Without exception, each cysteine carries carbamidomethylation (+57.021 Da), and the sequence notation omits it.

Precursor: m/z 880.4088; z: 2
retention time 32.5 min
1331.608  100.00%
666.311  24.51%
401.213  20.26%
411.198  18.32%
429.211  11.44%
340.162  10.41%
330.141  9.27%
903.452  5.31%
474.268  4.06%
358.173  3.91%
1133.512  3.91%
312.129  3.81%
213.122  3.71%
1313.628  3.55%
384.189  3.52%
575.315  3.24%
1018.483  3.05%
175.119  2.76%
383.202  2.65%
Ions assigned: 175.119: y1 +R, 474.268: y4 +GLE, 575.315: y5 +T, 903.452: y8 +EQA, 1018.483: y9 +D, 1133.512: y10 +D, 1331.608: y12 +PT, 666.311: y12++, 330.141: b4, 429.211: b5 +V, 312.129: b4-H2O, 411.198: b5-H2O, 401.213: a5, 358.173: int QATG
Candidate: NTGGVPTDDEQATGLER
Confidence in the match: 0.99
Mods: none
Formula: C70H114N22O31
Monoisotopic mass: 1758.8020 Da
Cleavages seen: 8 of 16
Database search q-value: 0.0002
Protein match: Cytochrome c oxidase subunit 5B, mitochondrial (COX5B, A0A8C0Z1D7)
Species: Canis lupus
Order not fixed by the main ion series: N1-G4, P6-T7, E10-A12, G14-E16

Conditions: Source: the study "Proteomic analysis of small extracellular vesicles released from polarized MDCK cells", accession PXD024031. Sample source (organism): Canis lupus familiaris. Recorded for this sample: strain: MDCK; material: small extracellular vesicles (100,000 g pellet) from conditioned medium; medium: culture medium without fetal bovine serum. enzyme=trypsin. The spectra were recorded on Q Exactive.